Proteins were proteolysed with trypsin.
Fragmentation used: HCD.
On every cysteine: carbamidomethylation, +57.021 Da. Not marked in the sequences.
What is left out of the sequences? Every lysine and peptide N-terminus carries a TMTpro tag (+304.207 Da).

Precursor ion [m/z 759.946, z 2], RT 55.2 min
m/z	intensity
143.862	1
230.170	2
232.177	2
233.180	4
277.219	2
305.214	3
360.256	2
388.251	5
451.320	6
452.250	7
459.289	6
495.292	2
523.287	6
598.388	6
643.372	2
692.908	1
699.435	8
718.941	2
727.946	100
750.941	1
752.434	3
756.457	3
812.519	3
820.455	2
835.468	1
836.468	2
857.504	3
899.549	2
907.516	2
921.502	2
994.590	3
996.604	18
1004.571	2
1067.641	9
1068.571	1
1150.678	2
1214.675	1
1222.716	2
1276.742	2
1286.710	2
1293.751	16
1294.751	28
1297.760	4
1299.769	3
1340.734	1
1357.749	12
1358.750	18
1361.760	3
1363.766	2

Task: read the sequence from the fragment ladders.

For precursor m/z 759.946 and charge 2+: neutral mass 1517.877 Da.

The y series is read from the C-terminus and starts from water plus a proton (19.018):
y1 451.320: +432.302 = K(+304.21)
y2 598.388: +147.068 = F
y3 699.435: +101.047 = T
y4 812.519: +113.084 = L/I
y5 899.549: +87.030 = S
y6 996.604: +97.055 = P
y7 1067.641: +71.037 = A
Step from the last y ion to MH+: 451.24 = M(+15.99) with the terminal +304.21

b series, read from the N-terminus, beginning at a proton (1.007):
b1 452.250: +451.243 = M(+15.99) with the terminal +304.21
b2 523.287: +71.037 = A
b ion 820.455: +297.168 = an open gap
b ion 921.502: +101.047 = T
b ion 1068.571: +147.069 = F
From the end of the b ladder to the whole peptide (MH+, less water): 432.30 = K(+304.21)

This spectrum was matched to M[Oxidation]APSLTFK, which has a computed mass of 1517.877 Da. The ladders do not distinguish L from I.

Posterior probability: 99%
Fragment annotation: 451.320 -> y1, 598.388 -> y2, 699.435 -> y3, 812.519 -> y4, 899.549 -> y5, 996.604 -> y6, 1067.641 -> y7, 452.250 -> b1, 523.287 -> b2, 820.455 -> b5, 921.502 -> b6, 1068.571 -> b7, 459.289 -> b2-CH4SO, 643.372 -> b4-CH4SO, 756.457 -> b5-CH4SO, 857.504 -> b6-CH4SO, 1004.571 -> b7-CH4SO, 495.292 -> a2, 727.946 -> prec-CH4SO^2, 750.941 -> prec-H2O^2, 305.214 -> intact tag